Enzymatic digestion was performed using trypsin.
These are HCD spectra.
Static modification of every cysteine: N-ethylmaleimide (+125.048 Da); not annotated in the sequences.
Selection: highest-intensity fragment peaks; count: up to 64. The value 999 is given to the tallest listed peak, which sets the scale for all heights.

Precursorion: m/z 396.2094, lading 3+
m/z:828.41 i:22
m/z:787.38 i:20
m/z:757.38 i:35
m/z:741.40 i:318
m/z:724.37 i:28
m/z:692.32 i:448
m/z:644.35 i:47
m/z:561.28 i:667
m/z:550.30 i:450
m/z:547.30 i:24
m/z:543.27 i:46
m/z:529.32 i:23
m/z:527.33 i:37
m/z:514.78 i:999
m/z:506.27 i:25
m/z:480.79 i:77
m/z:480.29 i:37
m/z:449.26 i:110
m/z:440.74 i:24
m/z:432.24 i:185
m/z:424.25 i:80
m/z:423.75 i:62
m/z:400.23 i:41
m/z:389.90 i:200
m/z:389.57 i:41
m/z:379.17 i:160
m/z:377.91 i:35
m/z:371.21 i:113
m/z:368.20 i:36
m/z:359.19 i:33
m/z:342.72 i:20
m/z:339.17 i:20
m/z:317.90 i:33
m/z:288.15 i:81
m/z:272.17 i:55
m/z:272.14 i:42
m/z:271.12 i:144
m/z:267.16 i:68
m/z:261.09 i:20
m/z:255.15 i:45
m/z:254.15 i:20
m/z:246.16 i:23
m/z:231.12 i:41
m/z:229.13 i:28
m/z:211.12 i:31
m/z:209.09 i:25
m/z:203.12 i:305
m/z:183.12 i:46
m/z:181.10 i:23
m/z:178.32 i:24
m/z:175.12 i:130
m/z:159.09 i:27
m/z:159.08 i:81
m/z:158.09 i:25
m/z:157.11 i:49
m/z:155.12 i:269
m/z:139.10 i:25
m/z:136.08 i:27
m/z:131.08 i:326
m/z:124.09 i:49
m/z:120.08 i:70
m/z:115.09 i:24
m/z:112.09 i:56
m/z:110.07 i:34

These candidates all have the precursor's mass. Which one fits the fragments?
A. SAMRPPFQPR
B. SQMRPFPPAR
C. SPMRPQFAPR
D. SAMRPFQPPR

Choice A (SAMRPPFQPR).

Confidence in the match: 0.99
Fragment matches: 175.12 (y1), 272.17 (y2), 400.23 (y3), 547.30 (y4), 644.35 (y5), 741.40 (y6), 371.21 (y6^2), 449.26 (y7^2), 514.78 (y8^2), 550.30 (y9^2), 159.08 (b2), 543.27 (b5), 272.14 (b5^2), 787.38 (b7), 157.11 (y1-H2O), 158.09 (y1-NH3), 255.15 (y2-NH3), 724.37 (y6-NH3), 440.74 (y7-NH3^2), 506.27 (y8-NH3^2), 131.08 (a2), 288.15 (int. MR), 359.19 (int. AMR), 112.09 (imm R-NH3), 120.08 (imm F)